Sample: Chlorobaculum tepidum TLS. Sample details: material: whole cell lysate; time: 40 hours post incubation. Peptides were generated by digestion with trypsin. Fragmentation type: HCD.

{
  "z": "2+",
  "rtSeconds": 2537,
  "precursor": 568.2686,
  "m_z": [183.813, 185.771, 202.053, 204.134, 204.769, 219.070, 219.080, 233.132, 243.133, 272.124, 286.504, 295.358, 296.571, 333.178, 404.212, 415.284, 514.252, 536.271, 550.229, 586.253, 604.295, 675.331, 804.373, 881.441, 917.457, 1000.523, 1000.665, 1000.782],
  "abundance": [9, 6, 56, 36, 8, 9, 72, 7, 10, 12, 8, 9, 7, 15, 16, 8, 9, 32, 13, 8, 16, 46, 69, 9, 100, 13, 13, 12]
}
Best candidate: AM(ox)IEAAEAEGK (confidence 99%)
Elemental formula: C46H78N12O19S; Calculated mass: 1134.5227 Da; Mass error: -0.0 ppm; Share of listed intensity explained: 67%; Bond coverage: 7 of 10; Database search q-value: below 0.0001; Organism: Chlorobaculum tepidum; Neutral mass: 1134.523 Da; Stretches of unproven order: A1-M2, A6-E7, G10-K11
Ion assignments: 204.134 (y2), 333.178 (y3), 404.212 (y4), 604.295 (y6), 675.331 (y7), 804.373 (y8), 917.457 (y9), 219.080 (b2), 536.271 (p-CH4SO^2), 243.133 (internal-IE), 272.124 (internal-EAA)